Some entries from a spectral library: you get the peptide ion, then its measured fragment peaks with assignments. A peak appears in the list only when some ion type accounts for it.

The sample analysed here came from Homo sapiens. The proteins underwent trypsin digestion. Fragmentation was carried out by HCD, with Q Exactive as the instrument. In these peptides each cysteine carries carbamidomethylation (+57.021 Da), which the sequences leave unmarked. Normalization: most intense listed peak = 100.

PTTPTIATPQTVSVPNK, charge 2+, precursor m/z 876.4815
• <peak mz="129.103" i="14"/> y1-H2O
• <peak mz="171.113" i="24"/> a2
• <peak mz="181.097" i="75"/> b2-H2O
• <peak mz="199.108" i="32"/> b2
• <peak mz="212.104" i="24"/> internal PN
• <peak mz="226.120" i="21"/> internal PQ
• <peak mz="261.157" i="16"/> y2
• <peak mz="282.146" i="64"/> b3-H2O
• <peak mz="294.182" i="19"/> internal PTI-H2O
• <peak mz="300.157" i="21"/> b3
• <peak mz="309.156" i="30"/> internal TPQ-H2O
• <peak mz="312.193" i="6"/> internal PTI
• <peak mz="327.168" i="16"/> internal TPQ
• <peak mz="341.184" i="7"/> y3-NH3
• <peak mz="358.209" i="100"/> y3
• <peak mz="383.229" i="6"/> internal PTIA
• <peak mz="426.237" i="17"/> internal PQTV
• <peak mz="480.243" i="7"/> b5-H2O
• <peak mz="484.278" i="15"/> internal PTIAT
• <peak mz="544.309" i="14"/> y5
• <peak mz="612.335" i="7"/> internal PQTVSV
• <peak mz="969.540" i="43"/> y9
• <peak mz="1070.595" i="7"/> y10
• <peak mz="1141.613" i="21"/> y11
• <peak mz="1452.803" i="20"/> y14
Match probability: 99%

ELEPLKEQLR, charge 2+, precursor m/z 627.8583
• <peak mz="102.056" i="43"/> a1
• <peak mz="175.120" i="16"/> y1
• <peak mz="215.140" i="97"/> a2
• <peak mz="225.126" i="16"/> b2-H2O
• <peak mz="243.136" i="17"/> b2
• <peak mz="442.274" i="21"/> y7(2+)
• <peak mz="545.308" i="36"/> y4
• <peak mz="673.400" i="35"/> y5
• <peak mz="786.493" i="15"/> y6
• <peak mz="883.540" i="100"/> y7
Match probability: 99%